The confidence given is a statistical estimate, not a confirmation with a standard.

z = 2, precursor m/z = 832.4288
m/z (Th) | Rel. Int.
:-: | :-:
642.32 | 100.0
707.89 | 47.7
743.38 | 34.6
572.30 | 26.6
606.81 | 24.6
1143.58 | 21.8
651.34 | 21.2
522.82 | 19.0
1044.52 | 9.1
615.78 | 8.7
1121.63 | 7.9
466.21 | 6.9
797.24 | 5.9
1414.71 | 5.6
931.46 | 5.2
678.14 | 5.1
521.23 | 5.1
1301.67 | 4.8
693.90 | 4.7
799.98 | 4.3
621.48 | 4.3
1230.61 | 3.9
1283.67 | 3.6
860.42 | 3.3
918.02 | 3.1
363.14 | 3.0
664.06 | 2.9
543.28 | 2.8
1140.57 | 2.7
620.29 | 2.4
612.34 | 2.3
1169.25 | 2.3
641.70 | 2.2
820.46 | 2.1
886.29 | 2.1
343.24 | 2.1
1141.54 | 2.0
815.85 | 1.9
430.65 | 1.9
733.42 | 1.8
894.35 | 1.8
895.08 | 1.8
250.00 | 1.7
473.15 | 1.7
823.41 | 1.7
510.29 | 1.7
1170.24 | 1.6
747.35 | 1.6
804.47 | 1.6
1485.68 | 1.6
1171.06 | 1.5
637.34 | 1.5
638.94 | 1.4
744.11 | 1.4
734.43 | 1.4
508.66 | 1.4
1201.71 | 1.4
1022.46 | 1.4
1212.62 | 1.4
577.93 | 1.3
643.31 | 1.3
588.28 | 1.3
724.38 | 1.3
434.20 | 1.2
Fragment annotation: 363.14 -> y3 | 434.20 -> y4 | 466.21 -> b6 2+ | 521.23 -> y5 | 522.82 -> b7 2+ | 572.30 -> b8 2+ | 606.81 -> b9-H2O 2+ | 615.78 -> b9 2+ | 620.29 -> y6 | 642.32 -> b10-H2O 2+ | 651.34 -> b10 2+ | 707.89 -> b11 2+ | 743.38 -> b12 2+ | 860.42 -> b5 | 931.46 -> b6 | 1044.52 -> b7 | 1143.58 -> b8 | 1212.62 -> b9-H2O | 1230.61 -> b9 | 1283.67 -> b10-H2O | 1301.67 -> b10 | 1414.71 -> b11
Sequence: [TMT6plex]-HC[Carbamidomethyl]GYLALVSALAC[Carbamidomethyl]
Match probability: 0.99
Modifications: a TMT 6/10/11-plex tag on the N-terminus, carbamidomethylation on C2 and carbamidomethylation on C13; Formula: C70[13C]4H119N18[15N]O20S2; Calculated mass: 1662.8425 Da; Precursor error: +0.3 ppm; Intensity explained: 79%; Bonds covered: 8 of 12; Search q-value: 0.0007; Protein's organism: Homo sapiens; Order not fixed by the main ion series: H1-L5

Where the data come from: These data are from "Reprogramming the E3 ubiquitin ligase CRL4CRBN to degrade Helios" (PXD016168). Organism: Homo sapiens. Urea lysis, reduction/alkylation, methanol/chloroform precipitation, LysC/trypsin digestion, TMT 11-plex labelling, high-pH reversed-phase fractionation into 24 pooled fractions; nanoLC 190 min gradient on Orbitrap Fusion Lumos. Sample conditions: run type: fraction series; strain: Jurkat; material: cells; health: T-cell acute lymphoblastic leukemia cell line; time: 4 hours; tmt channels: vehicle (DMSO) x3, ALV1 1 µM, ALV2 1 µM; fraction: 5. Protein digestion was performed with trypsin. Tandem mass spectra were obtained on Orbitrap Fusion Lumos by means of CID fragmentation. Fragment masses are of low resolution, good to about 0.5 m/z.